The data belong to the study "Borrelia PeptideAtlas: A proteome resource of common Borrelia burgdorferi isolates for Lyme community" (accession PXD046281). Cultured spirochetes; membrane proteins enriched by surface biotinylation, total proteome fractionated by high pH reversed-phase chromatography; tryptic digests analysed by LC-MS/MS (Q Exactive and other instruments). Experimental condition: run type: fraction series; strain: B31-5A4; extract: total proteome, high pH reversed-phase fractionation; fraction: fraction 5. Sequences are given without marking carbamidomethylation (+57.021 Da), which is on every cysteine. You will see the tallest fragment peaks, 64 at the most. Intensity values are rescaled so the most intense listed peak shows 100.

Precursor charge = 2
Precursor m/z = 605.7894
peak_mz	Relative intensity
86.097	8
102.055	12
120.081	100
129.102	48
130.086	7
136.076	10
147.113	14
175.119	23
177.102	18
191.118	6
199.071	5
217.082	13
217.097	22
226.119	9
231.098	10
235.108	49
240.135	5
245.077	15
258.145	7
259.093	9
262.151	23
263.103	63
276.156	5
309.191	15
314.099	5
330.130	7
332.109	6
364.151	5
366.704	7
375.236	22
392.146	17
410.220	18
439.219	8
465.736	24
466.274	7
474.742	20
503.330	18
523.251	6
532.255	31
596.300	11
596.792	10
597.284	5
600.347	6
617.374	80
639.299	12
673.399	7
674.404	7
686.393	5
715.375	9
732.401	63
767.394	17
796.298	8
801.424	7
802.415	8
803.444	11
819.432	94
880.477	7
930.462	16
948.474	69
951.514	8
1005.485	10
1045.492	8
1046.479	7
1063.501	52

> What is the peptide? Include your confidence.
FDESN[Deamidated]NKLSR (98%)

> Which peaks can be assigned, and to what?
* 86.097 = L/I immonium
* 102.055 = E immonium
* 120.081 = F immonium
* 175.119 = y1+
* 199.071 = internal ES-H2O
* 217.082 = internal ES
* 235.108 = a2+
* 245.077 = internal DE
* 262.151 = y2+
* 263.103 = b2+
* 309.191 = y5++
* 314.099 = internal DES-H2O
* 332.109 = internal DES
* 364.151 = a3+
* 366.704 = y6++
* 375.236 = y3+
* 392.146 = b3+
* 410.220 = y7++
* 465.736 = y8-H2O++
* 474.742 = y8++
* 503.330 = y4+
* 523.251 = y9-H2O++
* 532.255 = y9++
* 600.347 = y5-NH3+
* 617.374 = y5+
* 715.375 = y6-NH3+
* 732.401 = y6+
* 801.424 = y7-H2O+
* 819.432 = y7+
* 930.462 = y8-H2O+
* 948.474 = y8+
* 1045.492 = y9-H2O+
* 1046.479 = y9-NH3+
* 1063.501 = y9+

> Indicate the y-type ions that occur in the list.
y1, y2, y3, y4, y5, y6, y7, y8 and y9.